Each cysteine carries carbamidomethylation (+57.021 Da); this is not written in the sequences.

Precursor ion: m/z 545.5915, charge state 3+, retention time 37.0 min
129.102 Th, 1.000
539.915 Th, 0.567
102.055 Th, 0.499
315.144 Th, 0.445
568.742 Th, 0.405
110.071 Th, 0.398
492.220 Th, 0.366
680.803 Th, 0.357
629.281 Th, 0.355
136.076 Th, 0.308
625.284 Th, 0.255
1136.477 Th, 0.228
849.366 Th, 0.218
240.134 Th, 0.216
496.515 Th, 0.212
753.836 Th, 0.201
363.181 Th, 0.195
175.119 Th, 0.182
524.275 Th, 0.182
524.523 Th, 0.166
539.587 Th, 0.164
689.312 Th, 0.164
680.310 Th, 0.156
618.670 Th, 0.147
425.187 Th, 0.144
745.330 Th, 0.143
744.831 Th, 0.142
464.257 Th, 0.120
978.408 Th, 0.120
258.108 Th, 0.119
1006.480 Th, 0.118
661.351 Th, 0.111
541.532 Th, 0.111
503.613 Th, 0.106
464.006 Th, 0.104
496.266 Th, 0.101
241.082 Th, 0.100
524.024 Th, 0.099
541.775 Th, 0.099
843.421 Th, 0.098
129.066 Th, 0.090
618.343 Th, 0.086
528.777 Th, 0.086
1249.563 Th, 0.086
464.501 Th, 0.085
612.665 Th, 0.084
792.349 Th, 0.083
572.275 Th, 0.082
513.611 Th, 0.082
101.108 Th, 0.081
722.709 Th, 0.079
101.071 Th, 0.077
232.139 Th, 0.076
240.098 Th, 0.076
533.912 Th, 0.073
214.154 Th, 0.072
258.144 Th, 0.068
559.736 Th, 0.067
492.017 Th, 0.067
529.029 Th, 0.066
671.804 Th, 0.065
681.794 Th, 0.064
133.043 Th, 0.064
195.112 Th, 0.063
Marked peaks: y1 = 175.119; y2 = 232.139; y3 = 363.181; y4 = 492.220; y5 = 629.281; y5^2 = 315.144; y6 = 792.349; y7 = 849.366; y7^2 = 425.187; y8 = 978.408; y10 = 1136.477; y10^2 = 568.742; y11 = 1249.563; y11^2 = 625.284; y12^2 = 689.312; y13^2 = 753.836; b2 = 258.144; b8 = 843.421; b9 = 1006.480; b10^2 = 572.275; y10-H2O^2 = 559.736; y12-H2O^2 = 680.310; y12-NH3^2 = 680.803; y13-H2O^2 = 744.831; b2-H2O = 240.134; a1 = 101.108; precursor-H2O^3 = 539.587; precursor-NH3^3 = 539.915; internal EQ-H2O = 240.098; internal EQ = 258.108; immonium Q = 101.071; immonium E = 102.055; immonium H = 110.071; immonium Y = 136.076; y13-H2O^2 isotope = 745.330
Sequence: KEQLGTEGYHEMGR [confident, 99%]
Modifications: none
Chemical formula: C68H107N21O24S
Monoisotopic mass: 1633.7519 Da
Error: +0.5 ppm
Explained intensity: 66%
Bonds covered: 12 of 13
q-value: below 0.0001
Observed mass: 1633.753 Da
Order not fixed by the main ion series: G5-T6

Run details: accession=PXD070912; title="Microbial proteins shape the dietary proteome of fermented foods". Metaproteomic survey of 17 fermented foods, each analysed in triplicate, to measure how much microbial protein contributes to the food proteome. This subset holds three tempeh runs. The sample: material: tempeh; extract: SDS lysate, S-Trap tryptic peptides. Digestion protease: trypsin. The mass spectrometer used was Orbitrap Exploris 480, with HCD as the fragmentation method.